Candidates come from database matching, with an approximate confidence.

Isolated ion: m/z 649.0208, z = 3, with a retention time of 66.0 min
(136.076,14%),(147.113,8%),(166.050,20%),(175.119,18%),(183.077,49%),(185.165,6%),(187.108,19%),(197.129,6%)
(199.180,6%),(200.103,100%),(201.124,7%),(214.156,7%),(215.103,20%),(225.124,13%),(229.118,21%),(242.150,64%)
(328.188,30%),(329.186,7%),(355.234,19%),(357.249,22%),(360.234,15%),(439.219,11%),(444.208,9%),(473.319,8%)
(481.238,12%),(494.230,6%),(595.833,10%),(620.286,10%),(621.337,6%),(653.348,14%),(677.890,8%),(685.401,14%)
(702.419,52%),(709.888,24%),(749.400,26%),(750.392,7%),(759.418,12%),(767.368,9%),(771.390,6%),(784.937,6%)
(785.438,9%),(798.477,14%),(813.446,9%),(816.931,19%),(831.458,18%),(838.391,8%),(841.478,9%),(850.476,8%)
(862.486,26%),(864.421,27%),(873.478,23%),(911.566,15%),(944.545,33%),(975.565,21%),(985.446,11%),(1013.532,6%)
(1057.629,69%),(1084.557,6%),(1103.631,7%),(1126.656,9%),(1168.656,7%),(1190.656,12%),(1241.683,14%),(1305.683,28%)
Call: AQIDVIDSQLIEM[+15.9949]LGKR
Reliability: near certain
PTMs: oxidation on M13; Elemental formula: C83H145N23O28S; Precursor error: +2.9 ppm; Share of listed intensity explained: 49%; Cleavages seen: 13 of 16; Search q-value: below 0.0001; Residues the ladder does not order: A1-Q2, E12-M13, G15-K16
What each peak is:
(136.076,14%) <unknown>,(147.113,8%) <unknown>,(166.050,20%) <unknown>,(175.119,18%) <y1>,(183.077,49%) <b2-NH3>,(185.165,6%) <unknown>,(187.108,19%) <unknown>,(197.129,6%) <unknown>
(199.180,6%) <unknown>,(200.103,100%) <b2>,(201.124,7%) <unknown>,(214.156,7%) <unknown>,(215.103,20%) <unknown>,(225.124,13%) <unknown>,(229.118,21%) <unknown>,(242.150,64%) <unknown>
(328.188,30%) <internal IDV>,(329.186,7%) <unknown>,(355.234,19%) <internal QLI>,(357.249,22%) <unknown>,(360.234,15%) <y3>,(439.219,11%) <unknown>,(444.208,9%) <internal IDSQ>,(473.319,8%) <y4>
(481.238,12%) <unknown>,(494.230,6%) <unknown>,(595.833,10%) <y10++>,(620.286,10%) <unknown>,(621.337,6%) <unknown>,(653.348,14%) <y11++>,(677.890,8%) <y12-CH4SO++>,(685.401,14%) <y6-CH4SO>
(702.419,52%) <unknown>,(709.888,24%) <y12++>,(749.400,26%) <y6>,(750.392,7%) <unknown>,(759.418,12%) <y13++>,(767.368,9%) <unknown>,(771.390,6%) <unknown>,(784.937,6%) <y14-CH4SO++>
(785.438,9%) <y14-CH4SO++ M+1>,(798.477,14%) <unknown>,(813.446,9%) <unknown>,(816.931,19%) <y14++>,(831.458,18%) <unknown>,(838.391,8%) <unknown>,(841.478,9%) <y15-CH4SO++>,(850.476,8%) <unknown>
(862.486,26%) <y7>,(864.421,27%) <unknown>,(873.478,23%) <y15++>,(911.566,15%) <y8-CH4SO>,(944.545,33%) <unknown>,(975.565,21%) <y8>,(985.446,11%) <unknown>,(1013.532,6%) <unknown>
(1057.629,69%) <unknown>,(1084.557,6%) <unknown>,(1103.631,7%) <y9>,(1126.656,9%) <y10-CH4SO>,(1168.656,7%) <unknown>,(1190.656,12%) <y10>,(1241.683,14%) <y11-CH4SO>,(1305.683,28%) <y11>

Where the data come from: Sample: Maribacter sp. MAR_2009_72. Conditions of this sample: strain: MAR_2009_72 (DSM 29384); material: cells; medium: HaHa_100V with 0.3 g/L casamino acids; treatment: galactose; dose: 2 g/L; time: harvest at OD600 0.25. The peptides come from proteins digested with trypsin. Precursors were fragmented using HCD; instrument: Q Exactive HF.